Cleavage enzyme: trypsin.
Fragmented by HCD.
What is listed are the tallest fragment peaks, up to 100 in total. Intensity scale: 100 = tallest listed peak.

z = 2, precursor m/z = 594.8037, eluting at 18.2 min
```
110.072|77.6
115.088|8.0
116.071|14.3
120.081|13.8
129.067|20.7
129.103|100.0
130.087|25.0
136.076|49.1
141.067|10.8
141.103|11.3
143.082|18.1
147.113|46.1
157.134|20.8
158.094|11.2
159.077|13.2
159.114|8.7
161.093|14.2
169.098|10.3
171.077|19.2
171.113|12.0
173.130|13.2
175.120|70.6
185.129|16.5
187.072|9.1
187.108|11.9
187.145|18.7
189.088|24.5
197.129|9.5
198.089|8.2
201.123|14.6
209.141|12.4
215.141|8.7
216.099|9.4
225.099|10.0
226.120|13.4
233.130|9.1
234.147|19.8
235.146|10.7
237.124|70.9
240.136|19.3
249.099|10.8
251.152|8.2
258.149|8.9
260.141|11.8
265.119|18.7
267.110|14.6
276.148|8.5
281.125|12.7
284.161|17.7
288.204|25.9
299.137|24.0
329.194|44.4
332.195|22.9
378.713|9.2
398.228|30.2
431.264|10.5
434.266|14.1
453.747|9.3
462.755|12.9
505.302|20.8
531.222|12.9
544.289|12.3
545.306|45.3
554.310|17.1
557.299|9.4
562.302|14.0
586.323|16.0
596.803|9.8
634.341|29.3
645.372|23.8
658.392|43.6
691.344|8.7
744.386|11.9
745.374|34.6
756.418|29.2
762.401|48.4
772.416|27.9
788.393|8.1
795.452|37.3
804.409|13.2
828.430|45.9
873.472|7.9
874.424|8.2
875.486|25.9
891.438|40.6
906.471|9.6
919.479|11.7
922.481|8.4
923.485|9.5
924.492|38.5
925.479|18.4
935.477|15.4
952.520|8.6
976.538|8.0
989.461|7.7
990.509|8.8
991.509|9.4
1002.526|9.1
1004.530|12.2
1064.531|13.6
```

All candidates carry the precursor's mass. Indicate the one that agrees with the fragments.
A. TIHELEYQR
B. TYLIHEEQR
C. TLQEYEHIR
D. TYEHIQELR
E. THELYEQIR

D, which is TYEHIQELR. Matched b and y ion counts: 3 for A, 5 for B, 5 for C, 11 for D and 4 for E.

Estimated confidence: 99%
Identified fragments: 110.072 is imm(H); 136.076 is imm(Y); 158.094 is y1-NH3+; 175.120 is y1+; 237.124 is a2+; 265.119 is b2+; 288.204 is y2+; 398.228 is y6++; 453.747 is y7-H2O++; 462.755 is y7++; 531.222 is b4+; 544.289 is y8++; 545.306 is y4+; 658.392 is y5+; 795.452 is y6+; 924.492 is y7+